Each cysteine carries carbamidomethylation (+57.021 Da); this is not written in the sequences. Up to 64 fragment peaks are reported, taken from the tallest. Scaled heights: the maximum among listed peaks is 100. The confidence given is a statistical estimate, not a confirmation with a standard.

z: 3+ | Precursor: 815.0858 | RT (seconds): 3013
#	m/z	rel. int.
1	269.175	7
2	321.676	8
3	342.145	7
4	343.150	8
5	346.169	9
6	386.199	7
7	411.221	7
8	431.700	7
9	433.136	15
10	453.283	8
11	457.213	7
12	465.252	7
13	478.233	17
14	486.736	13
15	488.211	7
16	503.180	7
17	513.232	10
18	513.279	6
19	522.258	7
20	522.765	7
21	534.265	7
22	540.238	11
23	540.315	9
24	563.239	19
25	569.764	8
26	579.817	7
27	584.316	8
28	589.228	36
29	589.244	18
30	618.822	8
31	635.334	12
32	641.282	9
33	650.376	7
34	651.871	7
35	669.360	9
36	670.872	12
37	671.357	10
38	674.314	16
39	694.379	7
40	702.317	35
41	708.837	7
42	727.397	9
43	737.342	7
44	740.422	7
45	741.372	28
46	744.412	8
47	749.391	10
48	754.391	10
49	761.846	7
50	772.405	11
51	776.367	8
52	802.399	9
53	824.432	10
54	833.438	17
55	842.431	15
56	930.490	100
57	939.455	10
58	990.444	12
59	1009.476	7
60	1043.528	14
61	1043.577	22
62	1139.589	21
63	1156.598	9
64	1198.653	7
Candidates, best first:
1. ALNSINTNSGALIALQNLNSTNAE [0.60]
Measured neutral mass: 2442.236 Da
Annotated peaks: 990.44 y9, 386.20 b4, 1043.53 b11, 1156.60 b12, 1139.59 b12-NH3

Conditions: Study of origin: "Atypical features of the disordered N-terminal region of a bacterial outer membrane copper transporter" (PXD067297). The sample originates from Caulobacter vibrioides NA1000. The sample: strain: NA1000; medium: PYE. Enzyme used for proteolysis: trypsin. Spectra were acquired on timsTOF Pro.